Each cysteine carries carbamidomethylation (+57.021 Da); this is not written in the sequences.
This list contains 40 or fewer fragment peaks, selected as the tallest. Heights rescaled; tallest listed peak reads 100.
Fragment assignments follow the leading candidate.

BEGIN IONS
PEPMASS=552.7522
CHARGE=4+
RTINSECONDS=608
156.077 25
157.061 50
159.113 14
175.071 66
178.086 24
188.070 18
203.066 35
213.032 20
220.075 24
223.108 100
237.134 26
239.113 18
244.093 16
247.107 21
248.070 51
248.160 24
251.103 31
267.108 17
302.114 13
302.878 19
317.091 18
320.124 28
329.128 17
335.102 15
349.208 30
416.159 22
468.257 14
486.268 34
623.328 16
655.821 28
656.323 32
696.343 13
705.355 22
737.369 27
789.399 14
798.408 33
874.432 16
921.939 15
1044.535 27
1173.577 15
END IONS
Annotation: 248.160 = y2 +TK, 349.208 = y3 +T, 486.268 = y4 +H, 623.328 = y5 +H, 737.369 = y6 +N, 874.432 = y7 +H, 1044.535 = y9 +GL, 1173.577 = y10 +E, 655.821 = y11^2 +H, 705.355 = y12^2 +V, 798.408 = y14^2 +SV, 921.939 = y16^2 +SC, 203.066 = b2 +N[+0.9840]S, 468.257 = y4-H2O, 789.399 = y14-H2O^2, 175.071 = a2, 220.075 = int(SC-CO), 223.108 = int(SY-CO), 237.134 = int(VH), 239.113 = int(HT), 248.070 = int(SC), 251.103 = int(SY), 267.108 = int(HE), 317.091 = int(SCS-H2O), 335.102 = int(SCS), 656.323 = y11^2 isotope
Call: N[+0.9840]SYSCSVVHEGLHNHHTTK
Confidence: good
Other possibilities: none in contention
PTMs: deamidation on N1
Chemical formula: C92H138N30O32S
Monoisotopic mass: 2206.9814 Da
Matched intensity: 71%
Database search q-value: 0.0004
Order taken from the database: N1-S2, S4-C5, S6-V7, G11-L12, T18-K19

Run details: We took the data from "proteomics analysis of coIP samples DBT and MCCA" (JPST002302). This one is from Mus musculus. Conditions of this sample: genotype: wild type; treatment: IgG control pull-down. Proteolysis: trypsin. MS instrument: Q Exactive | fragmentation: HCD.